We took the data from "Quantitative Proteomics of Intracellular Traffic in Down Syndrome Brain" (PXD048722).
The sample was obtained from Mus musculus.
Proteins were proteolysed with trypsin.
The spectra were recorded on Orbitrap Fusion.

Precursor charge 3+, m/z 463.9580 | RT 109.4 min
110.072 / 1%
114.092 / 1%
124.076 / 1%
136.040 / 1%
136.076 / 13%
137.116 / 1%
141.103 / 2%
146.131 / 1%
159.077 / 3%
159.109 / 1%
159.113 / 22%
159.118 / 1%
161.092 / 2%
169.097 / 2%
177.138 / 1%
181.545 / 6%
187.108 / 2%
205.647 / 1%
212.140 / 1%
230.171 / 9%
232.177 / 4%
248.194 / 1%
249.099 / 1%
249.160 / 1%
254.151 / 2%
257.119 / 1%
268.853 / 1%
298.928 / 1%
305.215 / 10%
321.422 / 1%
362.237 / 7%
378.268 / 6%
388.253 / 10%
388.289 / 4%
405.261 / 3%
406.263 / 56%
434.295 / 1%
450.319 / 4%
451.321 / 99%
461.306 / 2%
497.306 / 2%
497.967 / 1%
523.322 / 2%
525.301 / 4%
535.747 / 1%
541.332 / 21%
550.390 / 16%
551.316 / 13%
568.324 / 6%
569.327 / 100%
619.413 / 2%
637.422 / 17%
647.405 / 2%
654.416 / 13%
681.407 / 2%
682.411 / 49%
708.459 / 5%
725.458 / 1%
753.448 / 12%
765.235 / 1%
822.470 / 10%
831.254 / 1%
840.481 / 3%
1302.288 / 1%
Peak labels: y(1) +K[+304.2071] at 451.321, y(2) +V at 550.390, y(3) +S at 637.422, y(4) +A at 708.459, b(1) +[+304.2071]-T at 406.263, b(2) +Y at 569.327, b(3) +L at 682.411, b(4) +A at 753.448, b(5) +S at 840.481, y(1)-NH3 at 434.295, y(3)-H2O at 619.413, b(2)-H2O at 551.316, b(5)-H2O at 822.470, a(1) at 378.268, a(2) at 541.332, a(3) at 654.416, a(4) at 725.458, int. AS at 159.077, int. SV-CO at 159.113, int. SV-H2O at 169.097, int. SV at 187.108, immonium Y at 136.076, intact tag at 305.215
Sequences that fit:
  [+304.2071]-TYLASVK[+304.2071]	99%
Calculated mass: 1388.8524 Da; Error: -0.2 ppm; Explained intensity: 83%; Order not shown by the fragments: none